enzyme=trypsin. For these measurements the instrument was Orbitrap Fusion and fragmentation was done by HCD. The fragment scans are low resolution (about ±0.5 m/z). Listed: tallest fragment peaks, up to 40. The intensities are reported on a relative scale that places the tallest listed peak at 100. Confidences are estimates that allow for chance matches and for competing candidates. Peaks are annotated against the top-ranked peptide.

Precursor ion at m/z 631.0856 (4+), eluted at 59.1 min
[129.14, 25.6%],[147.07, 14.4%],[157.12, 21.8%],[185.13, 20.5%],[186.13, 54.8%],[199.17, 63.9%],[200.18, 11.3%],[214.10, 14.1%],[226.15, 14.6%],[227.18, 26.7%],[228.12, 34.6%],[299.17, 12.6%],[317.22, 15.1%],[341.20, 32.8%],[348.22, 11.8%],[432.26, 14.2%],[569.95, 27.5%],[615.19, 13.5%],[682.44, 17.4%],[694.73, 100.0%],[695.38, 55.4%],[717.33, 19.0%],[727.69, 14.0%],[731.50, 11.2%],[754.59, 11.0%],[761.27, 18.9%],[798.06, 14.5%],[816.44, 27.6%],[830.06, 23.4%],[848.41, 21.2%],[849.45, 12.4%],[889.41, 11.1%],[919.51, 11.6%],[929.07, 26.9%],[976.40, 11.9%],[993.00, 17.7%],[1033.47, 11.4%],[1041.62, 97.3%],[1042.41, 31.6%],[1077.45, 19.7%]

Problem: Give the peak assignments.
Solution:
147.07,y(1) +K
317.22,y(3) +GL
432.26,y(4) +D
761.27,y(7) +DVD
889.41,y(8) +K
929.07,y(16)(2+)
993.00,y(17)(2+) +Q
1041.62,y(18)(2+) +P
694.73,y(18)(3+)
227.18,b(2) +IL
341.20,b(3) +N
129.14,y(1)-H2O
299.17,y(3)-H2O
199.17,a(2)

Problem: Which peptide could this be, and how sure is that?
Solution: ILNVPQDLYEKGYVKDVDDGLK
ID confidence: 99%
Not ruled out: none

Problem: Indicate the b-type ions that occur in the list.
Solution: b2 and b3.

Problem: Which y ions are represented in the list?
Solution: y1, y3, y4, y7, y8, y16, y17 and y18.

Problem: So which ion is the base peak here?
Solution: m/z 694.73: y(18)(3+), the last 18 residues (PQDLYEKGYVKDVDDGLK), charge 3+.

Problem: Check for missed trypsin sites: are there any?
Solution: The chain stayed uncut after K11 and K15, which makes 2.